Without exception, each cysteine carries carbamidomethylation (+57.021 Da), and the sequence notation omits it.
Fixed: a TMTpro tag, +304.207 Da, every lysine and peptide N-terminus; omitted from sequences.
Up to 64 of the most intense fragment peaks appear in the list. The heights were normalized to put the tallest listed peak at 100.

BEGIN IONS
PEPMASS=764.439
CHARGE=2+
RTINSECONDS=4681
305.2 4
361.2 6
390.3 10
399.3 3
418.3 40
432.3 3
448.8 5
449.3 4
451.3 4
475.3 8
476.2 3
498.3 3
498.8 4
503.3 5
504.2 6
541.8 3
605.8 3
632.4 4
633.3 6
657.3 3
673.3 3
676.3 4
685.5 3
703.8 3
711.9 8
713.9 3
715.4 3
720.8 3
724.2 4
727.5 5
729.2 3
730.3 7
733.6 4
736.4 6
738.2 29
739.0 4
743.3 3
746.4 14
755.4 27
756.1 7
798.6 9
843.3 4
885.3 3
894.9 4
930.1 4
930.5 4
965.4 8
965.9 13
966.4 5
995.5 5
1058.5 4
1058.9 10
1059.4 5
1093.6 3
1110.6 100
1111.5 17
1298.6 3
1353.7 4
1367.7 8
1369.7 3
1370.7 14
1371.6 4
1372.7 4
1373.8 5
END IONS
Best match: IPGLLPEEAER
Confidence: 99%
Calculated mass: 1526.8629 Da; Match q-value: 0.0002; Protein: Transmembrane protein, distant homology with ydbS (KY5_4467c, A0A291QDF9); Protein's organism: Streptomyces formicae; Residues the ladder does not order: P2-L4, E8-E10
Ion assignments: 1110.6 y10+, 418.3 b1+, 755.4 parent-H2O++, 1111.5 y10+ 13C, 390.3 a1+, 798.6 b5+, 730.3 y6+, 504.2 y4+, 633.3 y5+, 995.5 y9-H2O+, 1353.7 b10+, 685.5 b4+, 1093.6 y10-NH3+

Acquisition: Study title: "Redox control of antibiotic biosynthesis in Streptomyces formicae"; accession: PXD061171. Derived from Streptomyces formicae. Experimental condition: material: whole-cell biomass; medium: SFM agar; time: 5 days growth. Enzyme used for proteolysis: trypsin. The measurements used Orbitrap Eclipse as the mass spectrometer and CID for fragmentation. Low-resolution MS/MS; allow 0.5 m/z on fragment masses.